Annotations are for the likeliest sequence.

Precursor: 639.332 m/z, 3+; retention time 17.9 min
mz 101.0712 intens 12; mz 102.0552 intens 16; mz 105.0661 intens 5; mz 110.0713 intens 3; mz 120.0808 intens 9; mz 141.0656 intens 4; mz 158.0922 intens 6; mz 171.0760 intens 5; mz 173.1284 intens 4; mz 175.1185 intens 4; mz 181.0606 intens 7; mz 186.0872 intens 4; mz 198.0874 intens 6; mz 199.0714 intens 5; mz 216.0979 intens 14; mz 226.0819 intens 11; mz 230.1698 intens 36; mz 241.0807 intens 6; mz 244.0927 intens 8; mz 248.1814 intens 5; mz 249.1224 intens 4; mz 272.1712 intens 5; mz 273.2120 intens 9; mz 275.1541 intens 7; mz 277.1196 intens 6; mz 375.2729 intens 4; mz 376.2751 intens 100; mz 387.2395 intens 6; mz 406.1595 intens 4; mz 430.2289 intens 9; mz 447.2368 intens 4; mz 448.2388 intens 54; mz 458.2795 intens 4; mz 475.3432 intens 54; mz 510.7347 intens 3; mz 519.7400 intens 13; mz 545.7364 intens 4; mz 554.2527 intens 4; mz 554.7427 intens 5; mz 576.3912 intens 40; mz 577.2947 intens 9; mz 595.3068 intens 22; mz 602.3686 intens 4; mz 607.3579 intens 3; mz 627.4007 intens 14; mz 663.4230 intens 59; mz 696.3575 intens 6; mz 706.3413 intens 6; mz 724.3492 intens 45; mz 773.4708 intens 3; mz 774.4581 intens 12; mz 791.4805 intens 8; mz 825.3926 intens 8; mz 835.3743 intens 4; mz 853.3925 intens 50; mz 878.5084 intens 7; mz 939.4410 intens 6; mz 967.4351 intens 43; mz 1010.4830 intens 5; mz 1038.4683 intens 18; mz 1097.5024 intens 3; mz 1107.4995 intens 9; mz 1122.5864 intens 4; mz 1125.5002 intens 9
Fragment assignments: {"y1 +K[+229.1629]": 376.2751, "y2 +V": 475.3432, "y3 +T": 576.3912, "y4 +S": 663.4230, "y5 +Q": 791.4805, "y6 +S": 878.5084, "b1 +[+229.1629]-W[+31.9898]": 448.2388, "b2 +F": 595.3068, "b3 +E": 724.3492, "b4 +E": 853.3925, "b5 +N": 967.4351, "b6 +A": 1038.4683, "b7 +S": 1125.5002, "y5-H2O": 773.4708, "y5-NH3": 774.4581, "y5-H2O²⁺": 387.2395, "b2-H2O": 577.2947, "b3-H2O": 706.3413, "b4-H2O": 835.3743, "b7-H2O": 1107.4995, "a3": 696.3575, "a4": 825.3926, "a5": 939.4410, "a6": 1010.4830, "a7": 1097.5024, "internal NA-CO": 158.0922, "internal NA": 186.0872, "internal SQ-H2O": 198.0874, "internal SQ": 216.0979, "internal EN-H2O": 226.0819, "internal EN": 244.0927, "internal FE-CO": 249.1224, "internal FE": 277.1196, "internal FEE": 406.1595, "immonium Q": 101.0712, "immonium E": 102.0552, "immonium F": 120.0808, "whole tag": 230.1698}
Putative IDs:
  [+229.1629]-W[+31.9898]FEENASQSTVK[+229.1629] | fairly confident
Monoisotopic mass: 1914.9729 Da
Intensity explained: 83%
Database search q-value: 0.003
Source protein: Interleukin enhancer binding factor 2 (ILF2, A0A8V1A7Y0)
Neutral mass: 1914.974 Da

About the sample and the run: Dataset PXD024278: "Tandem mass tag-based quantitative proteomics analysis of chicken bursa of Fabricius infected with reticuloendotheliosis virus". Origin (species): Gallus gallus. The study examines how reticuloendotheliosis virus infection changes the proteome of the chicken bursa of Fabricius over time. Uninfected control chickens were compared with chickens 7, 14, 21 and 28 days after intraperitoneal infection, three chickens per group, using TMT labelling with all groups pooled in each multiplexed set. Bursa ground in liquid nitrogen, TCA/acetone precipitation, SDS lysis, trypsin digestion, TMT labelling and pooling, high-pH reversed-phase fractionation into 6 fractions; nanoLC (EASY-nLC 1000) Q Exactive Plus DDA. Experimental condition: strain: specific-pathogen-free chicken; material: bursa of Fabricius; fraction: 8. Digestion protease: trypsin. The spectra come from Q Exactive Plus, and fragmentation was by HCD.